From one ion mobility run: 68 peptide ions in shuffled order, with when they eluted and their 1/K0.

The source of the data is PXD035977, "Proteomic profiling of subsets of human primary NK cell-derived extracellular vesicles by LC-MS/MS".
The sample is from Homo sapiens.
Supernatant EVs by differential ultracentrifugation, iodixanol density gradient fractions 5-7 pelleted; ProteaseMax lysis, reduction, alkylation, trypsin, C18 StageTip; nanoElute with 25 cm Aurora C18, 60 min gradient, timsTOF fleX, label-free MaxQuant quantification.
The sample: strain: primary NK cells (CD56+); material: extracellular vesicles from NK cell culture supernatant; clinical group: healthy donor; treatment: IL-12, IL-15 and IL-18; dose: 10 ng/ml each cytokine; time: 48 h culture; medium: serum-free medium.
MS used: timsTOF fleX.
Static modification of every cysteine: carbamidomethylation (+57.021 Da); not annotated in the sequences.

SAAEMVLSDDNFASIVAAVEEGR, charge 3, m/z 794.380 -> 1/K0 1.041, RT 57.4 min
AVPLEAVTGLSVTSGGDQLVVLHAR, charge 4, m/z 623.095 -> 1/K0 0.918, RT 44.1 min
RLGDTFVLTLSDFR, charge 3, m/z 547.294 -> 1/K0 0.866, RT 43.4 min
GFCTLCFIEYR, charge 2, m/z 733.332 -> 1/K0 0.999, RT 38.9 min
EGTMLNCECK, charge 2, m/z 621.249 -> 1/K0 0.922, RT 10.4 min
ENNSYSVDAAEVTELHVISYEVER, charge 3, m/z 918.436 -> 1/K0 0.991, RT 41.5 min
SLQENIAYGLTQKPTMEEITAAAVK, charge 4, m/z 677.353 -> 1/K0 0.936, RT 39.1 min
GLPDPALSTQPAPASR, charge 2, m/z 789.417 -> 1/K0 1.011, RT 23.2 min
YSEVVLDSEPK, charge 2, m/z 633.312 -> 1/K0 0.946, RT 18.7 min
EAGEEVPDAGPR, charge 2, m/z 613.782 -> 1/K0 0.875, RT 11.2 min
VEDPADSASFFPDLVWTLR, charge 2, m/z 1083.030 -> 1/K0 1.218, RT 58.6 min
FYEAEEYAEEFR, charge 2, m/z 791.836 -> 1/K0 1.017, RT 30.0 min
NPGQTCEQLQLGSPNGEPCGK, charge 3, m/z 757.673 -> 1/K0 0.951, RT 19.4 min
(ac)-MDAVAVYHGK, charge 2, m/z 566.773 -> 1/K0 0.917, RT 22.5 min
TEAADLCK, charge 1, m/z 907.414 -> 1/K0 1.272, RT 8.3 min
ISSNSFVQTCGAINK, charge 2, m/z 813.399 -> 1/K0 1.057, RT 20.2 min
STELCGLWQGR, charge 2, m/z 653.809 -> 1/K0 0.925, RT 27.0 min
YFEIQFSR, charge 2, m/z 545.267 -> 1/K0 0.863, RT 29.5 min
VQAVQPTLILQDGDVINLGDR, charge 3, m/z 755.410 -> 1/K0 1.008, RT 46.5 min
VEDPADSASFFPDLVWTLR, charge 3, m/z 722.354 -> 1/K0 0.982, RT 58.6 min
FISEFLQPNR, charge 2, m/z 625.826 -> 1/K0 0.926, RT 30.5 min
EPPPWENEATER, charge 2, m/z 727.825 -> 1/K0 0.958, RT 18.8 min
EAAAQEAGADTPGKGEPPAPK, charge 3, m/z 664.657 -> 1/K0 0.916, RT 9.9 min
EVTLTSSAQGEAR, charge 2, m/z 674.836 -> 1/K0 0.947, RT 11.9 min
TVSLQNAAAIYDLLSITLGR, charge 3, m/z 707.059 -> 1/K0 0.986, RT 62.3 min
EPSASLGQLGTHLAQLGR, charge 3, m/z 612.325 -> 1/K0 0.889, RT 31.3 min
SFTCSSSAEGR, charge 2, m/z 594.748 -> 1/K0 0.871, RT 8.2 min
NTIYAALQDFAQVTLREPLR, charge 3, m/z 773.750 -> 1/K0 1.001, RT 55.0 min
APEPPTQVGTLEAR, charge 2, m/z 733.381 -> 1/K0 0.978, RT 20.1 min
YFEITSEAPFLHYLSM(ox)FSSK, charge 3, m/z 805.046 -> 1/K0 0.931, RT 55.0 min
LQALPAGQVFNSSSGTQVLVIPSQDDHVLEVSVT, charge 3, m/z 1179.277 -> 1/K0 1.198, RT 53.1 min
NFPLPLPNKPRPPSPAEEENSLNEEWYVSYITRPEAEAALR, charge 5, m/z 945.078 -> 1/K0 1.034, RT 46.2 min
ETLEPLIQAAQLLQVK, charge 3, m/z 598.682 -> 1/K0 0.910, RT 55.8 min
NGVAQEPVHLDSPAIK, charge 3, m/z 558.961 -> 1/K0 0.866, RT 20.8 min
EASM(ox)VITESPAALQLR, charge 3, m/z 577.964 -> 1/K0 0.858, RT 29.8 min
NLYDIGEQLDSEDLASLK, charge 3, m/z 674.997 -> 1/K0 0.928, RT 45.4 min
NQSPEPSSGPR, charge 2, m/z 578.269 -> 1/K0 0.856, RT 7.5 min
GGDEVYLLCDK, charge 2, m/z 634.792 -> 1/K0 0.903, RT 24.3 min
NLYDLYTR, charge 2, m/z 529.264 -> 1/K0 0.862, RT 25.0 min
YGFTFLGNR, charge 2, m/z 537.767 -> 1/K0 0.855, RT 31.0 min
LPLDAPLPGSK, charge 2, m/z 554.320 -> 1/K0 0.886, RT 26.7 min
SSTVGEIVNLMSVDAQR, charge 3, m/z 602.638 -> 1/K0 0.862, RT 42.6 min
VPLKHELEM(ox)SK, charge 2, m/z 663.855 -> 1/K0 0.969, RT 8.3 min
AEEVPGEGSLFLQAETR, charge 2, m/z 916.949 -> 1/K0 1.104, RT 33.0 min
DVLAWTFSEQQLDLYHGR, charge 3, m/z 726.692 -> 1/K0 0.950, RT 45.4 min
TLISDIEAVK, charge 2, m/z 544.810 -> 1/K0 0.886, RT 30.5 min
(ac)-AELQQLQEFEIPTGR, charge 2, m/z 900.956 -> 1/K0 1.123, RT 51.6 min
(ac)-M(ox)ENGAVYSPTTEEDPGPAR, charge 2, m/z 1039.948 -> 1/K0 1.149, RT 23.2 min
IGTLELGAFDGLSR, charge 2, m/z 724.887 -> 1/K0 0.993, RT 40.5 min
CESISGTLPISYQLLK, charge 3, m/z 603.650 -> 1/K0 0.931, RT 42.2 min
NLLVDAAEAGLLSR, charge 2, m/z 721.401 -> 1/K0 0.992, RT 43.0 min
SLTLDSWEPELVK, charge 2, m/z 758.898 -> 1/K0 1.032, RT 41.3 min
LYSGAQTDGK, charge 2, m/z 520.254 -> 1/K0 0.858, RT 7.9 min
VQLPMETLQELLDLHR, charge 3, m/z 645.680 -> 1/K0 0.882, RT 55.0 min
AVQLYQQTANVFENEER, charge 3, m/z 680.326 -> 1/K0 0.937, RT 30.9 min
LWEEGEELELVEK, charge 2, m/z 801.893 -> 1/K0 1.042, RT 35.5 min
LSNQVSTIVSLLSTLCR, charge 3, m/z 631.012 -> 1/K0 0.912, RT 58.4 min
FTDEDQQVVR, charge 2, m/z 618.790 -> 1/K0 0.906, RT 12.2 min
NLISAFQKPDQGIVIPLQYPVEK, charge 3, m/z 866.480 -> 1/K0 0.955, RT 46.8 min
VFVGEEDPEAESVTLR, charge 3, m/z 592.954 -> 1/K0 0.854, RT 28.7 min
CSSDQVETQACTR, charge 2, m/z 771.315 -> 1/K0 0.993, RT 8.5 min
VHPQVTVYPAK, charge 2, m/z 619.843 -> 1/K0 0.931, RT 11.6 min
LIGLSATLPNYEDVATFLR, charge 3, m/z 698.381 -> 1/K0 0.961, RT 56.5 min
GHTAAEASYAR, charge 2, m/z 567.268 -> 1/K0 0.859, RT 4.4 min
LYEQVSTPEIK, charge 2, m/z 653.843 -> 1/K0 0.941, RT 21.4 min
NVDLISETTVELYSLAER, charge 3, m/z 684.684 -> 1/K0 0.932, RT 56.5 min
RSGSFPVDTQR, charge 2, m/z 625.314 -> 1/K0 0.909, RT 9.5 min
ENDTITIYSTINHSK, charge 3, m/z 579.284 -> 1/K0 0.871, RT 22.1 min